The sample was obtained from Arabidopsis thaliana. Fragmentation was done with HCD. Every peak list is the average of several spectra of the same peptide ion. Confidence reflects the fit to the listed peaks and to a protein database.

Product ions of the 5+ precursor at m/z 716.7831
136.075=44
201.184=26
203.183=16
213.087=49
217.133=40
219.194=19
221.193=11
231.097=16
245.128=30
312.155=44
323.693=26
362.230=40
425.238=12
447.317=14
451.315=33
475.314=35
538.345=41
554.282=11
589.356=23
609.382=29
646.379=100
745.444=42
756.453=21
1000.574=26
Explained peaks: [(451.315, "y1"), (538.345, "y2"), (609.382, "y3"), (756.453, "y4"), (1000.574, "y6"), (362.230, "b1"), (475.314, "b2"), (589.356, "b3"), (646.379, "b4"), (745.444, "b5"), (447.317, "a2"), (213.087, "int. PD"), (217.133, "int. PF-CO"), (231.097, "int. TE"), (245.128, "int. PF"), (312.155, "int. VPD"), (425.238, "int. PDVI"), (554.282, "int. PDVIE"), (136.075, "Imm-Y")]
Ranking:
  (itraq8)-GLNGVPDVIEC(cam)SYVQSTITELPFFASK(itraq8) (90%)
Formula: C148[13C]14H255N37[15N]2O49S
Monoisotopic mass: 3578.8792 Da
Share of listed intensity explained: 87%
Source protein: Malate dehydrogenase 1, mitochondrial (At1g53240, Q9ZP06)
Species: Arabidopsis thaliana
Residues the ladder does not order: P6-L21, P22-F23